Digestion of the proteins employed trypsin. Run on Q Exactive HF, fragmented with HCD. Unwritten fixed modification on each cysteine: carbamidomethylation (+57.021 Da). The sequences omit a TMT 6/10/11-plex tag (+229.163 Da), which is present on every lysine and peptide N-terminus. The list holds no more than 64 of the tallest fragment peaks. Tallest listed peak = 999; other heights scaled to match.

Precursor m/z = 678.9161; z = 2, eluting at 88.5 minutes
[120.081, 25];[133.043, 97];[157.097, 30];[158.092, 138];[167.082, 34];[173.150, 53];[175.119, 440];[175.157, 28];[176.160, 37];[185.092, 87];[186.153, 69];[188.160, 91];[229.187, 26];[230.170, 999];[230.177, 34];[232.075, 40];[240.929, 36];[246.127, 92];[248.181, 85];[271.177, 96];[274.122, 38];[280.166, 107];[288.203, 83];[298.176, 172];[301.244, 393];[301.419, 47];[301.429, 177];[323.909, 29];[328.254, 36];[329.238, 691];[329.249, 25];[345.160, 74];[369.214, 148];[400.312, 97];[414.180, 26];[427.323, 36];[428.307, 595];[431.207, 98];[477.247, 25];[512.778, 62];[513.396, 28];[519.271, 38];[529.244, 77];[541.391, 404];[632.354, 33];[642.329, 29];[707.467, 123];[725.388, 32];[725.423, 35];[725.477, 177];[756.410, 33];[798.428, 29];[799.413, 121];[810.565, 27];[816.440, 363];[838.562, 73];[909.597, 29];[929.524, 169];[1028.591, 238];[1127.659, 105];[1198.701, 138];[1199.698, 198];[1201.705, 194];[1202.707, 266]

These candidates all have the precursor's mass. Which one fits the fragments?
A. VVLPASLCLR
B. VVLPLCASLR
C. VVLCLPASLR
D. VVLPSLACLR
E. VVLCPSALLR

Answer: D
How many b and y ions does each candidate match? 9 for A, 8 for B, 8 for C, 13 for D and 8 for E.

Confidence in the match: 0.99
Ions assigned:
230.170: cleaved tag
329.238: b_1
428.307: b_2
175.119: y_1
541.391: b_3
301.244: a_1
816.440: y_7
1028.591: y_9
725.477: b_5
298.176: internal LPS
929.524: y_8
369.214: internal PSLA
158.092: y_1-NH3
707.467: b_5-H2O
799.413: y_7-NH3
280.166: internal LPS-H2O
431.207: y_3-NH3
133.043: immonium C(cam)
400.312: a_2
271.177: y_2-NH3
246.127: internal CL-CO
185.092: internal PS
288.203: y_2
529.244: internal PSLAC
345.160: internal LAC
838.562: b_6
232.075: internal AC
519.271: y_4
274.122: internal CL
167.082: internal PS-H2O
632.354: y_5
157.097: internal PS-CO
642.329: internal PSLACL
798.428: y_7-H2O
909.597: b_7
513.396: a_3
810.565: a_6